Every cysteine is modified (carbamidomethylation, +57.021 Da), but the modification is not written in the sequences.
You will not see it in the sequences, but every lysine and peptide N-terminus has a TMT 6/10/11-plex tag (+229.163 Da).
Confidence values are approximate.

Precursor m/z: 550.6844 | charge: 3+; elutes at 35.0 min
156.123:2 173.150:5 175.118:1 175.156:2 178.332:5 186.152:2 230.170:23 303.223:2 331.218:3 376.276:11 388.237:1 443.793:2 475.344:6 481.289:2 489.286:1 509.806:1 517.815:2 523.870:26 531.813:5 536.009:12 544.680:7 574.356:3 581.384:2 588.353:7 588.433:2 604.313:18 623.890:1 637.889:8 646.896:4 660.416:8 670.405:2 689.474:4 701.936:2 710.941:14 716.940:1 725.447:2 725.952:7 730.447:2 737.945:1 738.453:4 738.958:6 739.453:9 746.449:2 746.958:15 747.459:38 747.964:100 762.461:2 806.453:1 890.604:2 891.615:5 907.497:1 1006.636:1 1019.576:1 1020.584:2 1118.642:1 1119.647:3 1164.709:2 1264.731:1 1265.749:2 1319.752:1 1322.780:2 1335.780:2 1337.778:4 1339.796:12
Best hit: TGTDKTLVK
Confidence in the match: 99%
Competing matches: none close
Mods: only the fixed ones
Formula: C65[13C]12H135N14[15N]3O21
Backbone bonds with an ion: 8 of 8
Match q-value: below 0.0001
Source protein: Coactosin-like protein (COTL1, Q14019)
Species: Homo sapiens
Neutral mass: 1649.031 Da
Ions assigned:
* 230.170 = whole tag
* 303.223 = a1+
* 331.218 = b1+
* 376.276 = y1+
* 388.237 = b2+
* 475.344 = y2+
* 481.289 = b5++
* 489.286 = b3+
* 523.870 = y5++
* 531.813 = b6++
* 544.680 = p-H2O+++
* 581.384 = y6++
* 588.353 = b7++
* 588.433 = y3+
* 604.313 = b4+
* 637.889 = b8++
* 660.416 = y8++
* 689.474 = y4+

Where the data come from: This one is from Homo sapiens. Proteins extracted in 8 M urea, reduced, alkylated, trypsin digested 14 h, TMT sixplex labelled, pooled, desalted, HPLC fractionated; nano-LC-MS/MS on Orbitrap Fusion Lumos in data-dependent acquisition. Recorded for this sample: material: cultured cells. Digestion enzyme: trypsin. For these measurements the instrument was Orbitrap Fusion Lumos and fragmentation was done by HCD.